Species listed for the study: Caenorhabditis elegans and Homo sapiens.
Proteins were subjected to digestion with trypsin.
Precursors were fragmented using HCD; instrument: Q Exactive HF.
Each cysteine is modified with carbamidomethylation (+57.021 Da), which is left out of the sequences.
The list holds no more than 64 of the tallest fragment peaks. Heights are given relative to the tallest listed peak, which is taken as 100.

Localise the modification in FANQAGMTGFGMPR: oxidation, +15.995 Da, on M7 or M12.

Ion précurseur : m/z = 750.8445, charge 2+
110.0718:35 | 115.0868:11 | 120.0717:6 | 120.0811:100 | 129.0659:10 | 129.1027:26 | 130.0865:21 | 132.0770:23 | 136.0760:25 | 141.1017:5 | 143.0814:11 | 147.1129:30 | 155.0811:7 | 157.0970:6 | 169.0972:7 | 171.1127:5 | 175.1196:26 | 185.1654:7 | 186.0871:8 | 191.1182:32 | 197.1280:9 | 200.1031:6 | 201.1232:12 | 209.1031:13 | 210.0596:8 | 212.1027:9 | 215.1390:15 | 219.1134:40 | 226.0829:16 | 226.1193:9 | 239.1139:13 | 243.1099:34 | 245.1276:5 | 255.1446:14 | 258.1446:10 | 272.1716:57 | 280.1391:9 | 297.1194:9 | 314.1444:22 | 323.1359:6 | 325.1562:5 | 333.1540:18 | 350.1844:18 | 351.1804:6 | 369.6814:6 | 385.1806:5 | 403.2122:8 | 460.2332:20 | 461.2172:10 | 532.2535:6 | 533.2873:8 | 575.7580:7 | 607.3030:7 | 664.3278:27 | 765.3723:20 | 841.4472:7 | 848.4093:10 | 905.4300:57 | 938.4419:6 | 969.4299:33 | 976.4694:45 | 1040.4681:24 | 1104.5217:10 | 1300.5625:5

site: M7 | peptide: FANQAGM[Oxidation]TGFGMPR. Ion(s) y4 at 460.2332, y6 at 664.3278 and y7 at 765.3723: match for M7, no match for M12.

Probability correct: 99%
Peak identities:
120.0811 → F immonium
129.0659 → internal AG
175.1196 → y1
186.0871 → internal AN
191.1182 → a2
200.1031 → internal QA
219.1134 → b2
243.1099 → internal NQ
255.1446 → y2-NH3
272.1716 → y2
314.1444 → internal ANQ
333.1540 → b3
385.1806 → internal ANQA
403.2122 → y3
460.2332 → y4
461.2172 → b4
532.2535 → b5
575.7580 → y11-H2O²⁺
607.3030 → y5
664.3278 → y6
765.3723 → y7
848.4093 → y8-CH4SO
905.4300 → y9-CH4SO
969.4299 → y9
976.4694 → y10-CH4SO
1040.4681 → y10
1104.5217 → y11-CH4SO